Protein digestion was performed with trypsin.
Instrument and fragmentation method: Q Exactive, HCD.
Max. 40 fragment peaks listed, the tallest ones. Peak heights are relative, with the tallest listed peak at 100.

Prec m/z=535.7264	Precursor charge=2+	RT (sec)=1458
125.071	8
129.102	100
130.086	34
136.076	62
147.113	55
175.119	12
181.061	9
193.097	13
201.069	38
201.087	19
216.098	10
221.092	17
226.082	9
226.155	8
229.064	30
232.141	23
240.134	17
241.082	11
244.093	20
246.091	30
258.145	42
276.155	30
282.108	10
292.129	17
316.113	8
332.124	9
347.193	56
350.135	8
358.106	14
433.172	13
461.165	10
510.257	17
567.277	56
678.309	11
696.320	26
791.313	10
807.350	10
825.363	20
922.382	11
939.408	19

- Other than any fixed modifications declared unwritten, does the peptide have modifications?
  No modifications to list.

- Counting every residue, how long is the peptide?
  Length: 9 residues.

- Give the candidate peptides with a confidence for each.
  MNEEGYAEK, 99%

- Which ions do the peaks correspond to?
  129.102 y1-H2O, 130.086 y1-NH3, 136.076 Imm-Y, 147.113 y1, 193.097 GY-CO internal, 201.087 AE internal, 216.098 NE-CO internal, 221.092 GY internal, 226.082 NE-H2O internal, 229.064 b2-NH3, 244.093 NE internal, 246.091 b2, 258.145 y2-H2O, 276.155 y2, 292.129 GYA internal, 316.113 EEG internal, 332.124 EGY-H2O internal, 347.193 y3, 350.135 EGY internal, 358.106 b3-NH3, 510.257 y4, 567.277 y5, 678.309 y6-H2O, 696.320 y6, 807.350 y7-H2O, 825.363 y7, 922.382 y8-NH3, 939.408 y8

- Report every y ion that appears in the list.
  y1, y2, y3, y4, y5, y6, y7 and y8.